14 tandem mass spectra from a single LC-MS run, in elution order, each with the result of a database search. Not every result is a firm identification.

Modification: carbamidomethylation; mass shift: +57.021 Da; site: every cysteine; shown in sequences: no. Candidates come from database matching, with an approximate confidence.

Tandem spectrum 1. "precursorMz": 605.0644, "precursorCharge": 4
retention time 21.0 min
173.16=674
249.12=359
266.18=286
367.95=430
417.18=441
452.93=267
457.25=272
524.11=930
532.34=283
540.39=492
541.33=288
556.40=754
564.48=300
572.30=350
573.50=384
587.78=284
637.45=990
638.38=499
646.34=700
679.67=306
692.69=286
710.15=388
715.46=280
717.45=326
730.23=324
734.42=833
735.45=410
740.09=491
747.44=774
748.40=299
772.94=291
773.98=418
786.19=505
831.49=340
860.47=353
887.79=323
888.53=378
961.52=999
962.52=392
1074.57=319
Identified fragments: {"b6": 646.34, "b7": 717.45, "b8": 831.49, "b9": 888.53, "y3 or b3": 417.18}
Possible identities: {"RYPATGANGQLMSNALPSGLELR via the M+1 peak": "35%", "none of these": "65%"}
Neutral mass: 2416.228 Da (M+1 peak)

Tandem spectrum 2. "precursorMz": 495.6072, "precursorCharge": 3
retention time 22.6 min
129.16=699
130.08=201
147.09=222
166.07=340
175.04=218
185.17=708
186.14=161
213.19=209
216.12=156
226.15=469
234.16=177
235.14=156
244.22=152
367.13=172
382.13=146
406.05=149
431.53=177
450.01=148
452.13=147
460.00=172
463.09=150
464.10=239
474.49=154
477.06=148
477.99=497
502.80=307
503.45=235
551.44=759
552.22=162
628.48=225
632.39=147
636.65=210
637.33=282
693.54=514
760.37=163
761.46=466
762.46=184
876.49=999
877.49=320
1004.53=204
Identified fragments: {"y1": 175.04, "y4": 503.45, "y5": 632.39, "y6": 761.46, "y7": 876.49, "y8": 1004.53, "y8^2": 502.80, "y9^2": 551.44, "y10^3": 406.05, "y12^2": 693.54, "b2": 213.19, "y2-H2O": 244.22, "a2": 185.17, "y6 M+1": 762.46, "y7 M+1": 877.49}
Possible identities: {"VLGNPKN[Deamidated]EELKSR": "98%"}
Calculated monoisotopic mass: 1483.7995 Da; Matched intensity: 49%; Taxon: Mus musculus; Neutral mass: 1483.800 Da

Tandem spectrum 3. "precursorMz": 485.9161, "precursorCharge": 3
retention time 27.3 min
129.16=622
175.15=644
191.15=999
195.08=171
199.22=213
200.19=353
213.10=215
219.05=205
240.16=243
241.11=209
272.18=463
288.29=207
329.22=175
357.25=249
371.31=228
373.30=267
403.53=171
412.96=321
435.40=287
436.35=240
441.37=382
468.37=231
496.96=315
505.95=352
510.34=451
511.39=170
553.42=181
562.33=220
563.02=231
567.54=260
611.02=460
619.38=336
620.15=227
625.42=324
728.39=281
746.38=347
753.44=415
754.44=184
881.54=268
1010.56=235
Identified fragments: {"y1": 175.15, "y2": 272.18, "y3": 373.30, "y4": 510.34, "y5": 625.42, "y6": 753.44, "y7": 881.54, "y7^2": 441.37, "y8": 1010.56, "y8^2": 505.95, "y9^2": 562.33, "y10^2": 619.38, "b2": 219.05, "y9-H2O^2": 553.42, "a2": 191.15, "y4 M+1": 511.39, "y6 M+1": 754.44}
Possible identities: {"AFNLEKQN[Deamidated]HTPR": "95%"}
Calculated monoisotopic mass: 1454.7266 Da; Matched intensity: 49%; Taxon: Mus musculus; Neutral mass: 1454.726 Da

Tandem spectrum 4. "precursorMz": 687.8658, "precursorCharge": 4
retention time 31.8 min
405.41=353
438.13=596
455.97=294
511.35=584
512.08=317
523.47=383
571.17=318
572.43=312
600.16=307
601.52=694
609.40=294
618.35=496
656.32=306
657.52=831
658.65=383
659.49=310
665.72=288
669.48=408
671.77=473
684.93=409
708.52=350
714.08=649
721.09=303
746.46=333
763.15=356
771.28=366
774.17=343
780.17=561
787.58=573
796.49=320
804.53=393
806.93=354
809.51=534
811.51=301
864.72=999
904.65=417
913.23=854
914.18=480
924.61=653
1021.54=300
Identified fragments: {"y6": 708.52, "y7": 809.51, "y12^2": 669.48, "b10^2 or y9^2": 511.35, "y16^3 or b17^3": 609.40, "y15^2 or b16^2": 864.72, "y16^2 or b17^2": 913.23, "y8 or b9": 924.61}
Possible identities: {"LGIKPESAQPHRPTTNPN[Deamidated]TSKFAQK": "80%", "none of these": "20%"}
Neutral mass: 2747.434 Da

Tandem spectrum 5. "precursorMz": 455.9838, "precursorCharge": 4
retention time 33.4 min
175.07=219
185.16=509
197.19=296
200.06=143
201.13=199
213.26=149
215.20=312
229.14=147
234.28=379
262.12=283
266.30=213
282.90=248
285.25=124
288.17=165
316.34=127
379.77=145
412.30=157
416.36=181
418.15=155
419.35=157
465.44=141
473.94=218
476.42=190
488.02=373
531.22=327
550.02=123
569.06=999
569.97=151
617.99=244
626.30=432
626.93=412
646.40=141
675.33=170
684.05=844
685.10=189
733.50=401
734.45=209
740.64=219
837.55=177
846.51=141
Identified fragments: {"y1": 175.07, "y2": 262.12, "y7^2": 476.42, "y9^2": 569.06, "y10^2": 626.30, "y10^3": 418.15, "y11^2": 684.05, "y12^2": 740.64, "b2": 213.26, "a2": 185.16, "y9^3 or b10-H2O^3": 379.77}
Possible identities: {"LVEIDN[Deamidated]GKQREFESR": "99%"}
Calculated monoisotopic mass: 1819.9064 Da; Matched intensity: 40%; Taxon: Mus musculus; Neutral mass: 1819.906 Da

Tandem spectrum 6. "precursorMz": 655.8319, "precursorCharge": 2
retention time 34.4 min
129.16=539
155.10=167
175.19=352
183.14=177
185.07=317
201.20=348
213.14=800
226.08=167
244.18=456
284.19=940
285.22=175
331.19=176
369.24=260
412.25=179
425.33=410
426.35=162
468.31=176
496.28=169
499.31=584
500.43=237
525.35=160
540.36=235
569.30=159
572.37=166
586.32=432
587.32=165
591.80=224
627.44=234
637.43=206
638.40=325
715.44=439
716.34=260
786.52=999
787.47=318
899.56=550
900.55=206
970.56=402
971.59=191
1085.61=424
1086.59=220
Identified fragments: {"y2": 244.18, "y3": 331.19, "y5": 499.31, "y6": 586.32, "y7": 715.44, "y8": 786.52, "y9": 899.56, "y10": 970.56, "y11": 1085.61, "y12^2": 591.80, "y13^2": 627.44, "b2": 129.16, "b3": 226.08, "b5": 412.25, "b6": 525.35, "y6-NH3": 569.30, "y5 M+1": 500.43, "y6 M+1": 587.32, "y7 M+1": 716.34, "y8 M+1": 787.47, "y9 M+1": 900.55, "y10 M+1": 971.59, "y11 M+1": 1086.59}
Possible identities: {"GAPN[Deamidated]ALAESPASPK": "95%"}
Calculated monoisotopic mass: 1309.6514 Da; Matched intensity: 59%; Taxon: Mus musculus; Neutral mass: 1309.649 Da

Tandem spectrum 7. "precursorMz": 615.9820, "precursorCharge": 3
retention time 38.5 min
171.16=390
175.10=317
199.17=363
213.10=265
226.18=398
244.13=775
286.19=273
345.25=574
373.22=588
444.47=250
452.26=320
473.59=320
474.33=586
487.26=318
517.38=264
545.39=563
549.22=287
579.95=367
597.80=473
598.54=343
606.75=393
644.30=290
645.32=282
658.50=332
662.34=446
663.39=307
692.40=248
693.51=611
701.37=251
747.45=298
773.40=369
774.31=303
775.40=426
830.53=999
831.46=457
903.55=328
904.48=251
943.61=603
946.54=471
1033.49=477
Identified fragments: {"y1": 175.10, "y4": 474.33, "y5": 545.39, "y6": 658.50, "y7": 773.40, "y8": 830.53, "y9": 943.61, "b2": 244.13, "b3": 373.22, "b6": 662.34, "b7": 775.40, "b8": 903.55, "b8^2": 452.26, "y2-NH3": 286.19, "b2-H2O": 226.18, "b6-H2O": 644.30, "a3": 345.25, "a7": 747.45, "y8 M+1": 831.46}
Possible identities: {"KDESN[Deamidated]SIQLGDLAGNKR": "90%"}
Calculated monoisotopic mass: 1844.9228 Da; Matched intensity: 55%; Taxon: Mus musculus; Neutral mass: 1844.924 Da

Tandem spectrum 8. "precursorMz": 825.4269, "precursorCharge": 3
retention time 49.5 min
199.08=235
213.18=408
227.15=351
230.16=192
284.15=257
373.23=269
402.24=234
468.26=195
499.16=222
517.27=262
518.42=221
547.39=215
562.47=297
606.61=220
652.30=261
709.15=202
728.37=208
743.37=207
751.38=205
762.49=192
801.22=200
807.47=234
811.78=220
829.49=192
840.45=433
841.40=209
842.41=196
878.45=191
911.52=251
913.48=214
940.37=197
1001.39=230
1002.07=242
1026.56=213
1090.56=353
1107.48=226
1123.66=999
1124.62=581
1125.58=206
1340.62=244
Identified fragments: {"y3": 373.23, "y5": 517.27, "y7": 743.37, "y8": 840.45, "y9": 911.52, "y10": 1026.56, "y11": 1123.66, "y19^2": 1001.39, "y5-H2O": 499.16, "b7-NH3": 807.47, "y11^2 or b10^2": 562.47, "y8 M+1": 841.40, "y11 M+1": 1124.62}
Possible identities: {"LEQTPVRDPSPEPDAPLLGSPEK via the M+2 peak": "80%", "LEQ[Deamidated]TPVRDPSPEPDAPLLGSPEK via the M+1 peak": "5%"}
A deamidated peptide is hard to tell from a heavier isotope of the unmodified one.
Taxon: Mus musculus; Neutral mass: 2473.259 Da (M+2 peak)

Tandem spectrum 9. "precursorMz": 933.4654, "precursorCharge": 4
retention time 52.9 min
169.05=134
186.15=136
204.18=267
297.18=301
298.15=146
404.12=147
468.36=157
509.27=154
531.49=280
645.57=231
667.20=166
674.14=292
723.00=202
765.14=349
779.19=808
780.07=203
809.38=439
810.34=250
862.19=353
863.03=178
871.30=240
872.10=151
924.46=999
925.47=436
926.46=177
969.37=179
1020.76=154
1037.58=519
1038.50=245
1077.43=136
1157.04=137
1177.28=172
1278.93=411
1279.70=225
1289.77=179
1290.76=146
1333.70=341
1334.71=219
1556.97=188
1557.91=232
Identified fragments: {"y4": 509.27, "y8": 809.38, "y9": 924.46, "y10": 1037.58, "y13": 1333.70, "b4": 468.36, "b9^2": 531.49, "b11": 1289.77, "b11^2": 645.57, "b12^2": 674.14, "b14": 1556.97, "b14^2": 779.19, "b16^2": 871.30, "b18^2": 969.37, "b34^3": 1157.04, "y8 M+1": 810.34, "y9 M+1": 925.47, "y10 M+1": 1038.50, "b11 M+1": 1290.76, "y13 M+1": 1334.71}
Possible identities: {"LRVVPTEEHVEGPLPSPVTNGTSPAQLN[Deamidated]GGSVCSSR via the M+1 peak": "90%"}
Calculated monoisotopic mass: 3728.8428 Da; Matched intensity: 60%; Taxon: Mus musculus; Neutral mass: 3729.832 Da (M+1 peak)

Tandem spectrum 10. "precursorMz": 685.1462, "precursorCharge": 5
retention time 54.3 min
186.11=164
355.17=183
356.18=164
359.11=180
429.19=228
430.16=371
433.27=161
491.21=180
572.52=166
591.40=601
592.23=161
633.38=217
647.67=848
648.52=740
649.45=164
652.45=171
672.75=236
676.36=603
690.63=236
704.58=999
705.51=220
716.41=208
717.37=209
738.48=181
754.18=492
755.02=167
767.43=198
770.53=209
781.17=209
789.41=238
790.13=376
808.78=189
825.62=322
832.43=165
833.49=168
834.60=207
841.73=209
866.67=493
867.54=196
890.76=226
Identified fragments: {"y4": 433.27, "y6": 633.38, "y7": 770.53, "y13^2": 716.41, "y16^2": 866.67, "b2": 186.11, "b12^2": 591.40, "b13^2": 647.67, "b14^2": 704.58, "b15^2": 754.18, "b16^2": 789.41, "b22^3": 717.37, "b8-H2O": 738.48, "y12^2 or y19^3": 672.75}
Possible identities: {"GKAEAADLRPGDIIVAIN[Deamidated]GQSAENM[Oxidation]LHAEAQSK": "98%"}
Calculated monoisotopic mass: 3420.6943 Da; Matched intensity: 45%; Taxon: Mus musculus; Neutral mass: 3420.695 Da

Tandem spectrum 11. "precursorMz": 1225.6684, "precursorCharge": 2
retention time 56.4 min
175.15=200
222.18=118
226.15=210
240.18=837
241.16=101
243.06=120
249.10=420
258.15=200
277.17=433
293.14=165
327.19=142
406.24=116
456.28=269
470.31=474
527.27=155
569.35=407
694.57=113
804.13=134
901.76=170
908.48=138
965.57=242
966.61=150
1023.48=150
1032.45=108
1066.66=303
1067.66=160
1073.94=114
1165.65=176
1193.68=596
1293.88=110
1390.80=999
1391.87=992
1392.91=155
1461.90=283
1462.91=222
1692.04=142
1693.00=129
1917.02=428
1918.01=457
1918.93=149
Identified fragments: {"y1": 175.15, "y4": 470.31, "y5": 569.35, "y8": 908.48, "y9": 965.57, "y10": 1066.66, "y11": 1165.65, "y12": 1293.88, "y13": 1390.80, "y14": 1461.90, "y16": 1692.04, "y18": 1917.02, "y19^2": 1023.48, "b2": 277.17, "b3": 406.24, "y17-H2O^2": 901.76, "a2": 249.10, "a9": 1032.45, "y9 M+1": 966.61, "y10 M+1": 1067.66, "y13 M+1": 1391.87, "y14 M+1": 1462.91, "y16 M+1": 1693.00, "y18 M+1": 1918.01}
Possible identities: {"IYEKPQTEAPQVTGPIEVPVVR": "99%"}
Calculated monoisotopic mass: 2449.3217 Da; Matched intensity: 67%; Taxon: Mus musculus; Neutral mass: 2449.322 Da

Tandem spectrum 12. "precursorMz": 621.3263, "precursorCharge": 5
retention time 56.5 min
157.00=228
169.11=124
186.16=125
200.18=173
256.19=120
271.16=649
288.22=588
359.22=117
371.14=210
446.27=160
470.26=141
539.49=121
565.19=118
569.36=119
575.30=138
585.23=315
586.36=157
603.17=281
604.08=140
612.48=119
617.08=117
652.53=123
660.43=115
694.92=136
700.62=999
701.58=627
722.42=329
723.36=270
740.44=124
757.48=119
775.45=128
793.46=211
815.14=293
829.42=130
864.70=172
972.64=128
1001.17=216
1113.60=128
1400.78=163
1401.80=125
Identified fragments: {"y2": 288.22, "y3": 359.22, "y10": 1113.60, "y13": 1400.78, "y18^2": 972.64, "b4": 446.27, "b5": 575.30, "b13^2": 700.62, "y1-H2O": 157.00, "y2-NH3": 271.16, "y7-NH3": 722.42, "y13 M+1": 1401.80}
Possible identities: {"AENMEAAAQLKELVSDLSSQFVVSPPALR via the M+2 peak": "20%", "AENMEAAAQLKELVSDISSQFVVSPPALR via the M+2 peak": "20%", "none of these": "60%"}
Leucine and isoleucine cannot be told apart here.
Neutral mass: 3101.595 Da (M+2 peak)

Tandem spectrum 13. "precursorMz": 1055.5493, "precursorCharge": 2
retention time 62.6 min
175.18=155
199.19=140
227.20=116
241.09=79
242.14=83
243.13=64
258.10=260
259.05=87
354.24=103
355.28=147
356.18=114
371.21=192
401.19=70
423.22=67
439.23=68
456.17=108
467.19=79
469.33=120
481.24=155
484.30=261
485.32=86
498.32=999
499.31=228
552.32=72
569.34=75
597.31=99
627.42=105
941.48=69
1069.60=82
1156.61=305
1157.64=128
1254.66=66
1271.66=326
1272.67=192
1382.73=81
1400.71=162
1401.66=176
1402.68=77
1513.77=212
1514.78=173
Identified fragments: {"y1": 175.18, "y3": 401.19, "y4": 498.32, "y5": 627.42, "y9": 1069.60, "y10": 1156.61, "y11": 1271.66, "y12": 1400.71, "y13": 1513.77, "b2": 227.20, "b3": 355.28, "b4": 484.30, "b5": 597.31, "y4-NH3": 481.24, "y11-NH3": 1254.66, "y12-H2O": 1382.73, "b4-NH3": 467.19, "a2": 199.19, "a5": 569.34, "b4 M+1": 485.32, "y4 M+1": 499.31, "y10 M+1": 1157.64, "y11 M+1": 1272.67, "y12 M+1": 1401.66, "y13 M+1": 1514.78}
Possible identities: {"LLQEILEN[Deamidated]SESLLEPPER": "90%"}
Calculated monoisotopic mass: 2109.0841 Da; Matched intensity: 75%; Taxon: Mus musculus; Neutral mass: 2109.084 Da

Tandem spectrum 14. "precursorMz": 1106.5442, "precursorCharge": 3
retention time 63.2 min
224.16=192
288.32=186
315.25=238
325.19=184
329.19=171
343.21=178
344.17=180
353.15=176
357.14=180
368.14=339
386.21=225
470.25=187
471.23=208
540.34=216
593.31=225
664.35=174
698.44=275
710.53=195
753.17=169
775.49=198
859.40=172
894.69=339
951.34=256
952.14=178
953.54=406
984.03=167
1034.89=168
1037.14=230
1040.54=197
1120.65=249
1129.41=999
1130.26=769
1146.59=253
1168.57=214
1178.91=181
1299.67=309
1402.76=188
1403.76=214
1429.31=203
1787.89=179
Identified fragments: {"y2": 288.32, "y6": 775.49, "y9": 1146.59, "y12": 1402.76, "y16^2": 859.40, "y17": 1787.89, "y17^2": 894.69, "y18^2": 951.34, "y20^2": 1037.14, "y22^2": 1129.41, "y22^3": 753.17, "y23^2": 1178.91, "y31^3": 1034.89, "b5-H2O": 386.21}
Possible identities: {"SGASTATAVTDVPSGN[Deamidated]LAGAGEAGKLEEVMQELR": "85%", "none of these": "15%"}
Calculated monoisotopic mass: 3316.6093 Da; Matched intensity: 38%; Taxon: Mus musculus; Neutral mass: 3316.611 Da

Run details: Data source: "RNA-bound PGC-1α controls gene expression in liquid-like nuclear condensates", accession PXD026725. Material from Mus musculus was analysed. The study asks how the C-terminal domain of the transcriptional coactivator PGC-1α binds RNA and assembles protein complexes in muscle cells. Recombinant His-tagged PGC-1α CTD was used to pull down interacting proteins from C2C12 myotube nuclear extracts, with or without RNase treatment, against no-bait controls; TMT proteomics was also performed. Protein cleavage by trypsin. Fragment masses are of low resolution, good to about 0.5 m/z.